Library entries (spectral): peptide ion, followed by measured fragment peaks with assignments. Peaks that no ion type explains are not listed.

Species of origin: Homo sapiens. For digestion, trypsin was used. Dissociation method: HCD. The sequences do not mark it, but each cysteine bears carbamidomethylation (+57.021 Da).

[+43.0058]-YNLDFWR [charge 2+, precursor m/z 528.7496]
112.087 2 immonium R-NH3
120.081 14 immonium F
136.076 100 immonium Y
158.092 3 y1-NH3
159.092 14 immonium W
175.119 25 y1
179.081 65 a1
200.139 5 int. NL-CO
207.076 28 b1
228.134 5 int. NL
304.093 6 b2-NH3
306.160 2 int. FW-CO
321.119 16 b2
334.155 2 int. FW
343.161 3 int. NLD
344.171 9 y2-NH3
361.198 14 y2
491.240 3 y3-NH3
508.267 57 y3
606.269 3 y4-NH3
623.293 51 y4
736.377 37 y5
833.394 20 y6-NH3
850.420 44 y6
Confidence: very high

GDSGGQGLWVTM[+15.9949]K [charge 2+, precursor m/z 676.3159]
101.071 15 immonium Q
129.102 28 y1-H2O
130.086 17 y1-NH3
145.060 20 a2
147.112 41 y1
173.056 34 b2
186.086 12 int. GQ
201.124 10 int. VT
242.078 11 b3-H2O
243.108 10 int. GGQ
260.088 13 b3
294.147 22 y2
299.100 19 b4-H2O
330.141 18 int. SGGQ
331.195 26 y3-CH4SO
357.193 10 int. GLW
374.131 16 b5
395.195 100 y3
430.266 10 y4-CH4SO
494.263 47 y4
502.195 11 b6
680.343 61 y5
786.447 24 y7-CH4SO
793.438 20 y6
850.446 73 y7
1035.527 24 y9
1092.544 22 y10
Confidence: very high

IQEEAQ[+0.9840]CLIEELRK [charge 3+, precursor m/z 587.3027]
129.103 5 y1-H2O
201.087 5 int. EA
225.124 25 b2-NH3
240.098 5 int. QE-H2O
241.082 24 int. EE-H2O
242.150 30 b2
258.108 6 int. QE
259.095 13 int. EE
303.215 9 y2
361.120 5 int. AQ[+0.9840]C
416.298 41 y3
528.280 5 int. EELR
545.344 40 y4
595.312 5 y9^2
630.840 7 y10^2
656.377 8 y5-H2O
674.385 100 y5
686.358 13 y11-H2O^2
695.364 6 y11^2
750.873 9 y12-H2O^2
751.370 9 y12-NH3^2
759.880 24 y12^2
787.469 75 y6
814.906 6 y13-H2O^2
815.400 20 y13-NH3^2
900.557 26 y7
1260.675 9 y10
Confidence: very high

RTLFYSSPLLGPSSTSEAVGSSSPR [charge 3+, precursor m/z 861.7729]
183.149 9 int. PL-CO
185.092 11 int. SP
199.180 7 int. LL-CO
211.144 10 int. PL
227.175 6 int. LL
242.113 12 int. GPS
255.145 7 y2-NH3
272.172 16 y2
359.203 15 y3
419.215 6 b7-H2O^2
446.236 14 y4
467.743 6 b8-H2O^2
518.308 14 b4
533.270 24 y5
590.289 100 y6
674.820 24 y14^2
689.357 46 y7
703.329 8 y15^2
760.393 48 y8
768.406 10 b6
837.424 26 b7-H2O
855.437 45 b7
889.436 33 y9
976.468 60 y10
1037.579 21 a9
1065.573 82 b9
1077.516 34 y11
1150.665 26 a10
1163.571 8 y23^2
1164.551 30 y12
1178.657 94 b10
1235.678 80 b11
1251.571 15 y13
1348.632 45 y14
1405.654 57 y15
1419.765 6 b13
1518.748 6 y16
Confidence: very high